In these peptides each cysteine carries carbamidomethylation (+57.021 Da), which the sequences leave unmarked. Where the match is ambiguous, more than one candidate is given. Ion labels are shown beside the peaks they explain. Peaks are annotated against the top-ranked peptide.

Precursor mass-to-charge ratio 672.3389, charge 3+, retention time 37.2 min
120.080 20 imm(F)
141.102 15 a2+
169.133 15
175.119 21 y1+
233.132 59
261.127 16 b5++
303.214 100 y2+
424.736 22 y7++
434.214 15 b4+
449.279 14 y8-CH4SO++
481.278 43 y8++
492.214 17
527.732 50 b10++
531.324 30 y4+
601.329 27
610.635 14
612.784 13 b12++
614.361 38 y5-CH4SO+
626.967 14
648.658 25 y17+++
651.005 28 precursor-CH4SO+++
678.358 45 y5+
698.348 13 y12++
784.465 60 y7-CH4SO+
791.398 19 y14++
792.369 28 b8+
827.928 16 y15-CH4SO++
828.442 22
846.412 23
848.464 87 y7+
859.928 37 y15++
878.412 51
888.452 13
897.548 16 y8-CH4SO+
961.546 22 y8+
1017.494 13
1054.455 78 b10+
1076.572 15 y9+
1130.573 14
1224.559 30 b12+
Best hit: APQHSVGDFDLGLM[Oxidation]LDKR
Confidence: secure, 99%
Modifications: oxidation on M14
Theoretical neutral mass: 2013.9942 Da
Precursor mass error: +0.3 ppm
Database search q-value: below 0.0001
Measured neutral mass: 2013.995 Da
Order not shown by the fragments: P2-Q3, G7-D8, L15-D16

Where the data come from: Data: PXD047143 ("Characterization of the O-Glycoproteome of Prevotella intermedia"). Species of origin: Prevotella intermedia ATCC 25611 = DSM 20706. Experimental condition: strain: ATCC 25611. The digest was prepared with trypsin. Instrument for these spectra: Orbitrap Fusion Lumos.